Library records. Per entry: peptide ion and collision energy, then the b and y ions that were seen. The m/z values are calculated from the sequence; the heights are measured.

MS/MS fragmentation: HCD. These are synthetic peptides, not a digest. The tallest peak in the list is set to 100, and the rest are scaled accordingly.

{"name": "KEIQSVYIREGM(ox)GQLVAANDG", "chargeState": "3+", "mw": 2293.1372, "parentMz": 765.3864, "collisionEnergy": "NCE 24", "peaks": [[1052.546, 12, "b19^2"], [995.525, 35, "b18^2"], [960.006, 51, "b17^2"], [924.488, 100, "b16^2"], [874.954, 51, "b15^2"], [818.412, 26, "b14^2"], [754.382, 4, "b13^2"], [725.872, 3, "b12^2"], [685.388, 1, "b6"], [659.336, 1, "y7"], [559.322, 4, "b9^2"], [546.252, 6, "y6"], [447.183, 17, "y5"], [376.146, 11, "y4"], [305.109, 18, "y3"], [191.066, 8, "y2"]]}

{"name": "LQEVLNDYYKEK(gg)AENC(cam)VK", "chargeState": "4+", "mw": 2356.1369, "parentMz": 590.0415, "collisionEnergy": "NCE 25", "peaks": [[1219.610, 1, "y9"], [1091.515, 5, "y8"], [993.983, 3, "y15^2"], [962.472, 4, "y7"], [944.449, 28, "y14^2"], [887.907, 51, "y13^2"], [830.885, 49, "y12^2"], [812.415, 17, "b7"], [773.372, 50, "y11^2"], [748.692, 6, "y17^3"], [737.684, 9, "b17^3"], [720.334, 20, "y6"], [706.005, 16, "y16^3"], [697.388, 3, "b6"], [691.840, 100, "y10^2"], [662.991, 4, "y15^3"], [649.297, 18, "y5"], [629.968, 12, "y14^3"], [610.309, 29, "y9^2"], [592.274, 7, "y13^3"], [583.345, 15, "b5"], [554.259, 5, "y12^3"], [546.261, 5, "y8^2"], [520.255, 13, "y4"], [515.917, 8, "y11^3"], [481.740, 5, "y7^2"], [470.261, 34, "b4"], [461.563, 2, "y10^3"], [407.208, 2, "y9^3"], [406.212, 2, "y3"], [371.193, 22, "b3"], [246.181, 1, "y2"], [242.150, 49, "b2"], [147.113, 7, "y1"], [136.075, 41, "immonium Y"]]}

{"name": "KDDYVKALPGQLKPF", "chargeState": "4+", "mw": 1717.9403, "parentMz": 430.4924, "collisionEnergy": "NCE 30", "peaks": [[933.504, 6, "b8"], [820.420, 6, "b7"], [749.383, 13, "b6"], [689.398, 4, "y6"], [632.377, 4, "y5"], [621.288, 27, "b5"], [608.322, 3, "b11^2"], [544.293, 11, "b10^2"], [522.219, 6, "b4"], [504.318, 19, "y4"], [467.256, 74, "b8^2"], [454.271, 4, "y12^3"], [450.271, 5, "y8^2"], [410.714, 17, "b7^2"], [391.234, 23, "y3"], [375.195, 2, "b6^2"], [359.156, 6, "b3"], [263.139, 100, "y2"], [252.663, 4, "y4^2"], [244.129, 6, "b2"], [166.086, 18, "y1"]]}

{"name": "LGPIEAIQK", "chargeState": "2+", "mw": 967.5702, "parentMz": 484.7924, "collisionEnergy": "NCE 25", "peaks": [[855.493, 12, "y8"], [798.472, 8, "y7"], [701.419, 6, "y6"], [588.335, 13, "y5"], [459.293, 4, "y4"], [428.250, 15, "y8^2"], [399.740, 100, "y7^2"], [275.171, 1, "y2"], [268.166, 2, "b3"], [171.113, 4, "b2"], [147.113, 3, "y1"]]}

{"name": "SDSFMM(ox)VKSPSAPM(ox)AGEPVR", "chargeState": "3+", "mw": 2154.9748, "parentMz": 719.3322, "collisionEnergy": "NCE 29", "peaks": [[1284.560, 9, "b12"], [1214.583, 5, "y12"], [1127.551, 6, "y11"], [1030.499, 5, "y10"], [1029.438, 6, "b9"], [977.465, 4, "y18^2"], [943.467, 3, "y9"], [933.949, 1, "y17^2"], [872.429, 26, "y8"], [860.415, 6, "y16^2"], [814.311, 5, "b7"], [794.895, 6, "y15^2"], [775.377, 13, "y7"], [721.377, 3, "y14^2"], [671.843, 5, "y13^2"], [642.784, 2, "b12^2"], [628.341, 27, "y6"], [607.795, 1, "y12^2"], [568.207, 2, "b5"], [564.279, 3, "y11^2"], [557.304, 19, "y5"], [500.283, 2, "y4"], [472.237, 6, "y9^2"], [436.718, 100, "y8^2"], [388.192, 2, "y7^2"], [371.240, 11, "y3"], [290.098, 7, "b3"], [203.066, 8, "b2"], [175.119, 7, "y1"]]}

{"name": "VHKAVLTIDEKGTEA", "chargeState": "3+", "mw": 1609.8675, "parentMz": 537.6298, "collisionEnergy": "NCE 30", "peaks": [[963.463, 14, "y9"], [862.415, 37, "y8"], [761.417, 20, "b14^2"], [749.467, 27, "b7"], [749.331, 100, "y7"], [696.896, 16, "b13^2"], [687.877, 16, "y13^2"], [648.419, 20, "b6"], [634.304, 25, "y6"], [617.861, 6, "b11^2"], [535.335, 18, "b5"], [505.262, 18, "y5"], [489.293, 4, "b9^2"], [482.235, 4, "y9^2"], [436.267, 14, "b4"], [431.779, 10, "b8^2"], [431.711, 8, "y8^2"], [375.237, 18, "b7^2"], [365.230, 4, "b3"], [324.713, 16, "b6^2"], [268.171, 4, "b5^2"], [237.135, 31, "b2"], [219.098, 6, "y2"]]}

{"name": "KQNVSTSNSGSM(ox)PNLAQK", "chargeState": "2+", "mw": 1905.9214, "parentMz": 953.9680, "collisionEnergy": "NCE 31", "peaks": [[1650.775, 14, "y16"], [1536.732, 9, "y15"], [1437.664, 43, "y14"], [1350.632, 12, "y13"], [1249.584, 21, "y12"], [1237.548, 28, "b12"], [1090.512, 10, "b11"], [1048.509, 16, "y10"], [961.477, 17, "y9"], [904.456, 17, "y8"], [859.427, 8, "b8"], [817.424, 8, "y7"], [781.367, 16, "b15^2"], [724.825, 11, "b14^2"], [670.388, 100, "y6"], [658.352, 11, "b6"], [557.304, 13, "b5"], [470.272, 44, "b4"], [459.293, 20, "y4"], [371.204, 13, "b3"], [346.208, 48, "y3"], [275.171, 30, "y2"], [257.161, 43, "b2"], [147.113, 13, "y1"]]}

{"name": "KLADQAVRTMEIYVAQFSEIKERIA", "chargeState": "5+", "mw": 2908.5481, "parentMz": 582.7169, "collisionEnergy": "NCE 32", "peaks": [[1356.730, 1, "b12"], [1243.646, 3, "b11"], [1092.605, 10, "y9"], [945.536, 13, "y8"], [858.504, 5, "y7"], [845.453, 1, "b15^2"], [809.935, 4, "b14^2"], [777.420, 10, "y13^2"], [760.401, 26, "b13^2"], [729.462, 9, "y6"], [726.414, 1, "b7"], [695.888, 36, "y12^2"], [678.869, 76, "b12^2"], [646.354, 78, "y11^2"], [627.346, 1, "b6"], [622.327, 100, "b11^2"], [616.378, 14, "y5"], [610.835, 23, "y10^2"], [557.805, 9, "b10^2"], [556.309, 2, "b5"], [546.806, 25, "y9^2"], [492.285, 3, "b9^2"], [488.283, 10, "y4"], [473.272, 10, "y8^2"], [431.238, 2, "y11^3"], [429.756, 2, "y7^2"], [428.250, 4, "b4"], [365.235, 3, "y6^2"], [359.240, 5, "y3"], [313.223, 1, "b3"], [242.186, 2, "b2"]]}

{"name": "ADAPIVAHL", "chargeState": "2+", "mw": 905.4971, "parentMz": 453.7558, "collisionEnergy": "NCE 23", "peaks": [[835.467, 7, "y8"], [720.440, 20, "y7"], [649.403, 72, "y6"], [552.350, 22, "y5"], [439.266, 16, "y4"], [388.208, 3, "b8^2"], [360.724, 38, "y7^2"], [355.161, 2, "b4"], [340.198, 8, "y3"], [325.205, 100, "y6^2"], [276.679, 1, "y5^2"], [269.161, 7, "y2"], [258.108, 18, "b3"], [187.071, 26, "b2"], [132.102, 14, "y1"]]}

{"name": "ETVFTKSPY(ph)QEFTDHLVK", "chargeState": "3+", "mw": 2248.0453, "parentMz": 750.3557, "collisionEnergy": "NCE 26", "peaks": [[1456.651, 5, "y11"], [1116.568, 14, "y9"], [1051.977, 10, "b17^2"], [1009.985, 53, "y16^2"], [1002.443, 5, "b16^2"], [988.510, 25, "y8"], [960.451, 100, "y15^2"], [886.916, 58, "y14^2"], [859.467, 33, "y7"], [836.393, 31, "y13^2"], [793.409, 5, "b7"], [772.345, 37, "y12^2"], [728.829, 22, "y11^2"], [712.399, 27, "y6"], [611.351, 5, "y5"], [496.324, 16, "y4"], [430.237, 19, "y7^2"], [330.166, 6, "b3"], [246.181, 5, "y2"], [231.098, 20, "b2"], [147.113, 20, "y1"]]}